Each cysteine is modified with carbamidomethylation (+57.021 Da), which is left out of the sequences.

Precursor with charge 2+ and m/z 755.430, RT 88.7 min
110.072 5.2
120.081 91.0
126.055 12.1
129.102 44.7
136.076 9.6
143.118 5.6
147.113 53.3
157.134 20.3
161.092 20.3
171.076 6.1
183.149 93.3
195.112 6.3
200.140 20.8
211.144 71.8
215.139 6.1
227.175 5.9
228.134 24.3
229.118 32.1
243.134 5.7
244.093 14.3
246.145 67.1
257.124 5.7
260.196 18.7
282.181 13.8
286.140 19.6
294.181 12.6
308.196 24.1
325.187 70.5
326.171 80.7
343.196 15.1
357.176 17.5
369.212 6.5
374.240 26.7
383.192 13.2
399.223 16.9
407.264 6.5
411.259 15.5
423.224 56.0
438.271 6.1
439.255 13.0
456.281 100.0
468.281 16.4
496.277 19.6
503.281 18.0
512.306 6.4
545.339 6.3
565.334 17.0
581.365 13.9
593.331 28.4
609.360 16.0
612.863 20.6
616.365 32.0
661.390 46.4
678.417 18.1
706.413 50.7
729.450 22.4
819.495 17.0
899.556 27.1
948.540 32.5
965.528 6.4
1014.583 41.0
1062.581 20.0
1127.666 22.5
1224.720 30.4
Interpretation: TSPPLDGLLLENIK, probability 99%
Chemical formula: C68H116N16O22
Monoisotopic mass: 1508.8450 Da
Matched intensity: 44%
Backbone bonds with an ion: 11 of 13
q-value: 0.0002
Taxon: Saccharomyces cerevisiae
Observed mass: 1508.845 Da
Residues the ladder does not order: T1-S2, G7-L8
Assignments: 129.10 -> y1-H2O | 147.11 -> y1 | 161.09 -> a2 | 171.08 -> b2-H2O | 260.20 -> y2 | 286.14 -> b3 | 308.20 -> int(PPL) | 326.17 -> int(PLD) | 357.18 -> int(LEN) | 374.24 -> y3 | 383.19 -> b4 | 399.22 -> int(LDGL) | 423.22 -> int(PPLD) | 468.28 -> a5 | 496.28 -> b5 | 503.28 -> y4 | 593.33 -> int(PPLDGL) | 609.36 -> int(PLDGLL) | 612.86 -> y11++ | 616.37 -> y5 | 661.39 -> y12++ | 729.45 -> y6 | 899.56 -> y8 | 1014.58 -> y9 | 1127.67 -> y10 | 1224.72 -> y11

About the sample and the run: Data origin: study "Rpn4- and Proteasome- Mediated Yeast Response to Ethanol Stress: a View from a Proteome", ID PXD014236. The sample originates from Saccharomyces cerevisiae. Cleavage enzyme: trypsin. The mass spectrometer was Q Exactive HF.